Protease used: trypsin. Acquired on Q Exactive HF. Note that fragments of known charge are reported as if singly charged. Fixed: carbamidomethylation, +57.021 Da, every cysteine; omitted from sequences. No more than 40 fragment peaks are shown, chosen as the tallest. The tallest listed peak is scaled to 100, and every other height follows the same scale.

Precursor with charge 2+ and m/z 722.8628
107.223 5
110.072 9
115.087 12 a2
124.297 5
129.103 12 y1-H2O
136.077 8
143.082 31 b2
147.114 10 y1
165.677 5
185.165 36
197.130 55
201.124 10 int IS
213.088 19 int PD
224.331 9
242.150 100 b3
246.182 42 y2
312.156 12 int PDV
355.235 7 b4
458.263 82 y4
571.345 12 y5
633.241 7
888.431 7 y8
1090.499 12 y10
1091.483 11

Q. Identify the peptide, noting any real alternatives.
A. AAVISDDSDIPDVK, high

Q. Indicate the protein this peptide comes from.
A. HRDC domain-containing protein (SMACR_03697, A0A8S9A045), residues 553 to 566.